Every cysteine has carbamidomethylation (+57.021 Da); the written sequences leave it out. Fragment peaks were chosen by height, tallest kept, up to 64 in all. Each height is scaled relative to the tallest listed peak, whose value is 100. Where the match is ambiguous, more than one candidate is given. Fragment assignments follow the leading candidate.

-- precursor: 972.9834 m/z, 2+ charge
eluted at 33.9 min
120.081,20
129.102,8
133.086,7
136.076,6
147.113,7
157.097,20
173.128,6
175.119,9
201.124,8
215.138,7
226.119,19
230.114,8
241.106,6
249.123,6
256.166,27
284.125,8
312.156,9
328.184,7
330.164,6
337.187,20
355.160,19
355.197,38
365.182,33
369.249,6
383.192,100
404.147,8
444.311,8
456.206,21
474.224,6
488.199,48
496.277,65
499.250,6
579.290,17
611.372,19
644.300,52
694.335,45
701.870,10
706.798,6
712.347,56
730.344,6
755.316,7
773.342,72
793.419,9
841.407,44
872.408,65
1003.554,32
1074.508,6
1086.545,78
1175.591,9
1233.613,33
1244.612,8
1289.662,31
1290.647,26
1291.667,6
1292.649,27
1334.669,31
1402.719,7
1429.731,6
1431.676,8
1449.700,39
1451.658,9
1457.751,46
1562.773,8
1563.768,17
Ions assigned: 488.199 = y4 | 644.300 = y5 | 773.342 = y6 | 872.408 = y7 | 1086.545 = y9 | 1233.613 = y10 | 1334.669 = y11 | 1449.700 = y12 | 1562.773 = y13 | 284.125 = b3 | 383.192 = b4 | 496.277 = b5 | 712.347 = b7 | 1457.751 = b13 | 1431.676 = y12-H2O | 365.182 = b4-H2O | 694.335 = b7-H2O | 841.407 = b8-H2O | 355.197 = a4 | 173.128 = int. TV-CO | 201.124 = int. TV | 215.138 = int. LT | 226.119 = int. PQ | 249.123 = int. TF | 312.156 = int. LDT-H2O | 330.164 = int. LDT | 355.160 = int. PQE | 120.081 = immonium F
First choice: [-17.0265]-QATVLDTFLTVERPQED 99%
Molecular formula: C85H133N21O31
Mass error: +2.4 ppm
Organism: Homo sapiens
Precursor neutral mass: 1943.952 Da
Order taken from the database: Q1-T3, L9-T10, P14-D17

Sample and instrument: The sample analysed here came from Homo sapiens. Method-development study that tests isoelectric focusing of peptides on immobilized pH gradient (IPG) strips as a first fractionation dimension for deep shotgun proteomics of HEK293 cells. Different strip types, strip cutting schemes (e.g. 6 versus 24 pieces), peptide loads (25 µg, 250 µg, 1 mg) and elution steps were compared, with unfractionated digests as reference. Sample details: run type: fraction series; strain: HEK293; material: cells; fraction: 02. The peptide ions were fragmented by HCD.